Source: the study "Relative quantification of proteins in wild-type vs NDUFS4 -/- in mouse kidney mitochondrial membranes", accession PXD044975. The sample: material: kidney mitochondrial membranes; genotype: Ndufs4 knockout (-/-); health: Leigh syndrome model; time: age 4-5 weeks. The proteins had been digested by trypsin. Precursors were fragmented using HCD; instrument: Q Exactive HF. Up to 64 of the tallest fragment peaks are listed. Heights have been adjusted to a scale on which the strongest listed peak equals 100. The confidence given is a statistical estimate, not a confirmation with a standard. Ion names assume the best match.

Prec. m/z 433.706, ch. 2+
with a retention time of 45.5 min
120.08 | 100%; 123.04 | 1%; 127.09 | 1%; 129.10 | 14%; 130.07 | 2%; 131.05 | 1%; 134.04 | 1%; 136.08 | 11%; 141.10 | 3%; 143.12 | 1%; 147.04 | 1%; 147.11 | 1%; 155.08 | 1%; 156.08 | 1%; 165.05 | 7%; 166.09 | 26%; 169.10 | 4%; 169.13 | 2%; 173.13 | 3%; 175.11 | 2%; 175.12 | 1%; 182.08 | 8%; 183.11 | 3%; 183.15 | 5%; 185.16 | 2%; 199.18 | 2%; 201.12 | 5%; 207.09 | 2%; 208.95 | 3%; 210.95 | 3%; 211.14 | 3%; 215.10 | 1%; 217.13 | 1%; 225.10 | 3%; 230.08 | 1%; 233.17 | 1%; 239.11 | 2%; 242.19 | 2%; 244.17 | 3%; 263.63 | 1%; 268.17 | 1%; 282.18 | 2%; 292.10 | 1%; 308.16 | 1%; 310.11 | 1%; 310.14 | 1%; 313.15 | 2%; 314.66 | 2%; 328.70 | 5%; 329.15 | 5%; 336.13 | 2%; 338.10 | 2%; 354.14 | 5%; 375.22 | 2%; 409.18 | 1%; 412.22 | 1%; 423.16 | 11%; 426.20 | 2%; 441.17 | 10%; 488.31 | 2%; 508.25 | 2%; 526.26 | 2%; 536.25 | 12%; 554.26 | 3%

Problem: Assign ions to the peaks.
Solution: 166.09 -> y1, 313.15 -> y2, 354.14 -> b3, 441.17 -> b4, 554.26 -> b5, 336.13 -> b3-H2O, 423.16 -> b4-H2O, 536.25 -> b5-H2O, 526.26 -> a5, 173.13 -> int. SL-CO, 183.11 -> int. SL-H2O, 201.12 -> int. SL, 207.09 -> int. HS-H2O, 225.10 -> int. HS, 239.11 -> int. TH, 120.08 -> imm F

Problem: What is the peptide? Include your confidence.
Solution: DTHSLFF (85%) or another sequence or form (15%)